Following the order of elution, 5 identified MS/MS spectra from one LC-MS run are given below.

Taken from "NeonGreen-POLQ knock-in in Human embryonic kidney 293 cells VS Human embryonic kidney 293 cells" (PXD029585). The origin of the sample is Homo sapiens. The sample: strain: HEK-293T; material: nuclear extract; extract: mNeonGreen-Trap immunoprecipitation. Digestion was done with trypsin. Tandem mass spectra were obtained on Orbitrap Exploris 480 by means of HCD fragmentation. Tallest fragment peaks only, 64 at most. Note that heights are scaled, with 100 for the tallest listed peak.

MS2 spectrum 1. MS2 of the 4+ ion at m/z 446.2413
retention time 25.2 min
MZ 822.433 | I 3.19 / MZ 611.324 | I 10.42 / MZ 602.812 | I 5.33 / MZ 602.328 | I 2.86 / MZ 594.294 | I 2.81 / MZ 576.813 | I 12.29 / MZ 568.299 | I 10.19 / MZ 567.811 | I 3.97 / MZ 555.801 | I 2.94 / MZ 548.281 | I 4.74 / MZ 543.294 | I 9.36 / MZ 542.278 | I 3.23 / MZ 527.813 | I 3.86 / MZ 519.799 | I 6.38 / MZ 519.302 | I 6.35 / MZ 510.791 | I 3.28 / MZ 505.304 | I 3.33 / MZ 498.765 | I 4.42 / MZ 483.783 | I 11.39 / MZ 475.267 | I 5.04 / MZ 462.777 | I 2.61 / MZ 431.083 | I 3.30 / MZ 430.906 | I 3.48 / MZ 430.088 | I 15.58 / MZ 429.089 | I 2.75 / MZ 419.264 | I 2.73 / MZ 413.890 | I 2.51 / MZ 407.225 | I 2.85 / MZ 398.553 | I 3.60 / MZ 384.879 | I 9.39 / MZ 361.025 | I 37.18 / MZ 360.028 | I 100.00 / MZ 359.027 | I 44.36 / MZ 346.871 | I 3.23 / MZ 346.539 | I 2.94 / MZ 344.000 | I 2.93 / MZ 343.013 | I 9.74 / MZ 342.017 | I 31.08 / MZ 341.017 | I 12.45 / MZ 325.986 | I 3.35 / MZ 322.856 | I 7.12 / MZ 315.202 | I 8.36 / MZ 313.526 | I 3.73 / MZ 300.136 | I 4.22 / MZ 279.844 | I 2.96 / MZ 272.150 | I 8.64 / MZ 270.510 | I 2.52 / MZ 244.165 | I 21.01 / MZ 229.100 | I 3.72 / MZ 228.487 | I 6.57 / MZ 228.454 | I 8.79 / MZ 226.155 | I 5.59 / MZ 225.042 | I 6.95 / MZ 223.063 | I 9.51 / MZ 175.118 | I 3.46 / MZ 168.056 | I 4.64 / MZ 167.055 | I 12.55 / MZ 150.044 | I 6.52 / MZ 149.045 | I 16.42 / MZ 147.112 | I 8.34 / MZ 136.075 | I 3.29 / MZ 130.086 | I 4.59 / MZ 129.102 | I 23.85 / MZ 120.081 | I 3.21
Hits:
- RRRPSALEADSPMAPK [firm, 99%]
Bond coverage: 8 of 15
Protein's organism: Homo sapiens
Precursor neutral mass: 1780.936 Da
Assignments:
147.112,y1
244.165,y2
315.202,y3
543.294,y5
272.150,y5(2+)
419.264,b7(2+)
279.844,b7(3+)
483.783,b8(2+)
322.856,b8(3+)
519.302,b9(2+)
346.539,b9(3+)
576.813,b10(2+)
384.879,b10(3+)
413.890,b11(3+)
129.102,y1-H2O
130.086,y1-NH3
226.155,b3-H2O(2+)
475.267,b8-NH3(2+)
510.791,b9-NH3(2+)
567.811,b10-H2O(2+)
568.299,b10-NH3(2+)
611.324,b11-H2O(2+)
300.136,PMA internal
346.871,b9(3+)+i
519.799,b9(2+)+i

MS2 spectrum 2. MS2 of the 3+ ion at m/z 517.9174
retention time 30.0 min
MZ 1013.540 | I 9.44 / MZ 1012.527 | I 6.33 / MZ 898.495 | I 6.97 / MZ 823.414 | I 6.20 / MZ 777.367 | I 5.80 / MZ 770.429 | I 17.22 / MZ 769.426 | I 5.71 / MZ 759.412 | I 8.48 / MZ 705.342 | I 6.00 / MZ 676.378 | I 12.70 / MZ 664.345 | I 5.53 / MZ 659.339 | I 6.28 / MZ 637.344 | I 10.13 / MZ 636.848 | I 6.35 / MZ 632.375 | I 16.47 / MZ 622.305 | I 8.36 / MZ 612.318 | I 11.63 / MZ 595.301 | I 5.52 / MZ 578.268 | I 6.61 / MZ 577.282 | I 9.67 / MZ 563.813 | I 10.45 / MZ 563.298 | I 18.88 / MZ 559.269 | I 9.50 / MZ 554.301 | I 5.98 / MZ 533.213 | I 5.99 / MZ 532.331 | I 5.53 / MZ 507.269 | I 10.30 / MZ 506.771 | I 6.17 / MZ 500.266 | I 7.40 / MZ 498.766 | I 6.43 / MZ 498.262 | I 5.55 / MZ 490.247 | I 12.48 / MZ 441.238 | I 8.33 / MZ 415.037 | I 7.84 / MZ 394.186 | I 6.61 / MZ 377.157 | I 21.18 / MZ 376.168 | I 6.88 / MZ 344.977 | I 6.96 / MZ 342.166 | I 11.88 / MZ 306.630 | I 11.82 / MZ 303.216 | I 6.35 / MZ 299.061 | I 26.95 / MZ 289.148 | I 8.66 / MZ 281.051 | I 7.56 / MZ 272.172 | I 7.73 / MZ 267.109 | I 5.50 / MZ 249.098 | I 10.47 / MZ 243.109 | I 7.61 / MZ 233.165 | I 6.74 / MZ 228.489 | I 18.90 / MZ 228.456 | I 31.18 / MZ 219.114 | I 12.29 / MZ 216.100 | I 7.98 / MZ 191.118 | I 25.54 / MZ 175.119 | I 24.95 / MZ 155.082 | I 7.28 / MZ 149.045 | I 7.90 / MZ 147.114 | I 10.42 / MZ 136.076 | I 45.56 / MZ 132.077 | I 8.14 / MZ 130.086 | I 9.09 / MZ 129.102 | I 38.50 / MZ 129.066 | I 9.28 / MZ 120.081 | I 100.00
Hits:
- EHHEPVM[Oxidation]IYQPR [firm, 99%]
Bond coverage: 7 of 11
Protein's organism: Homo sapiens
Precursor neutral mass: 1550.730 Da
Assignments:
175.119,y1
272.172,y2
563.298,y4
676.378,y5
823.414,y6
267.109,b2
533.213,b4
759.412,y6-CH4SO
249.098,b2-H2O
306.630,b5-H2O(2+)
136.076,imm. Y

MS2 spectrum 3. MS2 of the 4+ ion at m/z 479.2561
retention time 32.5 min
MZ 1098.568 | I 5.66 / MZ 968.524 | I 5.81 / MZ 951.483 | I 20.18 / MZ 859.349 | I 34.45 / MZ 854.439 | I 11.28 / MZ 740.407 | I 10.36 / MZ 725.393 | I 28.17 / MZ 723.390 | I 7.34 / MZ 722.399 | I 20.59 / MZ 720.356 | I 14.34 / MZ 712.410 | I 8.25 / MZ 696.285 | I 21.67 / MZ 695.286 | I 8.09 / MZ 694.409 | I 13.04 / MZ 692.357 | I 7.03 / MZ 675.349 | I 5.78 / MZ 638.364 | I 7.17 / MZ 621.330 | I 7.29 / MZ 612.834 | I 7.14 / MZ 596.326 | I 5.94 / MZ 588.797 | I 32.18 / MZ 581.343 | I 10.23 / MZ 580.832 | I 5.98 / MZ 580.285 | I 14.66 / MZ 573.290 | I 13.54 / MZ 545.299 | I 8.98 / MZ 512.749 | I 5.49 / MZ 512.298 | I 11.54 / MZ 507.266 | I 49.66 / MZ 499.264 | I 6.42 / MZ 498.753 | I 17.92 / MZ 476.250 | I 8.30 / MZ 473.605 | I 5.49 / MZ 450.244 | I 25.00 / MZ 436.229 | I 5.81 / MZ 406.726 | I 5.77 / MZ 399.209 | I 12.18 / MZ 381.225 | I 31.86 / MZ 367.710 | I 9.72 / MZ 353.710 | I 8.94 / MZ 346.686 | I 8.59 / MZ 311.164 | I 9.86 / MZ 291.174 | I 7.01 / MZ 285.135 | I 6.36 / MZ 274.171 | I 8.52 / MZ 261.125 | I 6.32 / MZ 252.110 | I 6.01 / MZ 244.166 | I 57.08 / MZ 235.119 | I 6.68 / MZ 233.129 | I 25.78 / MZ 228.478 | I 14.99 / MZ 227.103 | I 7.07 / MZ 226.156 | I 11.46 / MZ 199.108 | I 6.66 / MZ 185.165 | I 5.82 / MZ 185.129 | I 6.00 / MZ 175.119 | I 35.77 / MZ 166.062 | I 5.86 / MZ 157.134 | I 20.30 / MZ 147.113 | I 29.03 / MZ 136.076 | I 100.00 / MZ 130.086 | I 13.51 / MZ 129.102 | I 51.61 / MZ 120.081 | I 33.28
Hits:
- ALNHHFPESGPIVRDPK [good, 90%]
Bond coverage: 6 of 16
Protein's organism: Homo sapiens
Precursor neutral mass: 1912.995 Da
Assignments:
147.113,y1
244.166,y2
185.129,b2
436.229,b4
573.290,b5
720.356,b6
129.102,y1-H2O
130.086,y1-NH3
226.156,y2-H2O
157.134,a2
120.081,imm. F

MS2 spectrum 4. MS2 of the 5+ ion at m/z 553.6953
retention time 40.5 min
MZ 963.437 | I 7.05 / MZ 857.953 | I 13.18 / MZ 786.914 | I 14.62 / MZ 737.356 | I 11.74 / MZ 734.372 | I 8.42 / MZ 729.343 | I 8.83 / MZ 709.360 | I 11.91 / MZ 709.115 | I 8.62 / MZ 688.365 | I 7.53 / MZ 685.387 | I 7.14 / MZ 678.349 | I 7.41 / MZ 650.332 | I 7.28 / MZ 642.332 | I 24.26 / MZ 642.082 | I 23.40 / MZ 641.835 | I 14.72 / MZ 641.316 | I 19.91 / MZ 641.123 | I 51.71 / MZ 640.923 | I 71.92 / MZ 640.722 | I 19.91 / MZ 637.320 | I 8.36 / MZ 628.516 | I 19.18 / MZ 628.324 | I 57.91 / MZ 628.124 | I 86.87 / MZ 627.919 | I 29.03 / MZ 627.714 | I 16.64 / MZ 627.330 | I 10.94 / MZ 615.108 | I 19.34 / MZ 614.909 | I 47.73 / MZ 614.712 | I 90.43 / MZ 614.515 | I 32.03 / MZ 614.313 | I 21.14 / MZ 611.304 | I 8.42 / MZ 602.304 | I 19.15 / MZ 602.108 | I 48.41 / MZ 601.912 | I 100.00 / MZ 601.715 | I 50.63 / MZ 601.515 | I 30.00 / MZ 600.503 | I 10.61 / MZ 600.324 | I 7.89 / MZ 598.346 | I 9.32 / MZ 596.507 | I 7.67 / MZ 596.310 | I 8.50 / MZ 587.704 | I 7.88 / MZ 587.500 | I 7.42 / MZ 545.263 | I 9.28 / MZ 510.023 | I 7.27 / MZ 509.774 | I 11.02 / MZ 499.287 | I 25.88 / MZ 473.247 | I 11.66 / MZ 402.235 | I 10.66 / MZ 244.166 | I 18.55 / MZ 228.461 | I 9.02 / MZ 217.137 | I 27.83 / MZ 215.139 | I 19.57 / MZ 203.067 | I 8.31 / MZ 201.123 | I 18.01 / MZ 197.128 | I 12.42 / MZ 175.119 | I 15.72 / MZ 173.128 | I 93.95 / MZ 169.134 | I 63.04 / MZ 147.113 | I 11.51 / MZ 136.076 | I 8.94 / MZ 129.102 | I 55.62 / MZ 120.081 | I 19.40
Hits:
- SLSDTAKPHIAAPFKEEEKSPVSAPK [good, 90%]
Bond coverage: 7 of 25
Protein's organism: Homo sapiens
Precursor neutral mass: 2763.440 Da
Assignments:
147.113,y1
244.166,y2
402.235,y4
685.387,y7
786.914,y14(2+)
857.953,y16(2+)
201.123,b2
129.102,y1-H2O
173.128,a2
120.081,imm. F
Likely interfering peptide: LKGEATVSFDDPPSAK/3 at m/z 554.62, with b5 499.287, y6 614.313, y7 729.343, y9 963.437

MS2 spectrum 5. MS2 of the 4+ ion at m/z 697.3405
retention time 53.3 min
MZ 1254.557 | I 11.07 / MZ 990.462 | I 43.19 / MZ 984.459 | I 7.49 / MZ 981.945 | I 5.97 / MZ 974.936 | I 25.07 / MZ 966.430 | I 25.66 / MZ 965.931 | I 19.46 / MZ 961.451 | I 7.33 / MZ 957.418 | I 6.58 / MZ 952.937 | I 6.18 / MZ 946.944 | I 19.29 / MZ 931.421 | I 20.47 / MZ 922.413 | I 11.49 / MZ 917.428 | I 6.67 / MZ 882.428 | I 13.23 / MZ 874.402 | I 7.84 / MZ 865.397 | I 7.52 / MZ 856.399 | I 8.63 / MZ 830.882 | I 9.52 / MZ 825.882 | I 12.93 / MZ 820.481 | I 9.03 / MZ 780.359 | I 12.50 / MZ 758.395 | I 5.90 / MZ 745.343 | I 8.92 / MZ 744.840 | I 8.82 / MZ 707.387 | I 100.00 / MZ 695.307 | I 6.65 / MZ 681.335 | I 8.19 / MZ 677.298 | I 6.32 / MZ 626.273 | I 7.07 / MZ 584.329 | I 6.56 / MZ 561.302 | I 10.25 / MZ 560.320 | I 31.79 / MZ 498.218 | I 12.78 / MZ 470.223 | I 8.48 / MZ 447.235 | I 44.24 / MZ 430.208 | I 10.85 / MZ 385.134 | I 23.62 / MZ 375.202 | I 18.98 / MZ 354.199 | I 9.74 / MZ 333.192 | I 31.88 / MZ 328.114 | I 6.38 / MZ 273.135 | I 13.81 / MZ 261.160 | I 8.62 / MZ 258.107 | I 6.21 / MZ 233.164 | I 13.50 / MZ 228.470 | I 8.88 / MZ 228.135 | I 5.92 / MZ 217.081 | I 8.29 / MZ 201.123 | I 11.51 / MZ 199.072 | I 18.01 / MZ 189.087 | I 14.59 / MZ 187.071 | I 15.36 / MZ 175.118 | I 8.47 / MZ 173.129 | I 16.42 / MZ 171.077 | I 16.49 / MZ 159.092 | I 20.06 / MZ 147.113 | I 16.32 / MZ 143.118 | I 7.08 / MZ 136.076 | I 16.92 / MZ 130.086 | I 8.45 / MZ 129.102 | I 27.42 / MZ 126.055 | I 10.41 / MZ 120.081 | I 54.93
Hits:
- ESEGLQEQKENPHATSNSIFINWK [good, 90%]
Bond coverage: 6 of 23
Protein's organism: Homo sapiens
Precursor neutral mass: 2785.333 Da
Assignments:
147.113,y1
333.192,y2
447.235,y3
560.320,y4
707.387,y5
354.199,y5(2+)
217.081,b2
129.102,y1-H2O
130.086,y1-NH3
430.208,y3-NH3
199.072,b2-H2O
328.114,b3-H2O
385.134,b4-H2O
498.218,b5-H2O
626.273,b6-H2O
1254.557,b11-H2O
744.840,b13-H2O(2+)
780.359,b14-H2O(2+)
830.882,b15-H2O(2+)
874.402,b16-H2O(2+)
931.421,b17-H2O(2+)
974.936,b18-H2O(2+)
189.087,a2
173.129,SI-CO internal
187.071,EG internal
201.123,SI internal
228.135,IN internal
233.164,IF-CO internal
258.107,QE internal
261.160,IF internal
375.202,FIN internal
120.081,imm. F
159.092,imm. W
745.343,b13-H2O(2+)+i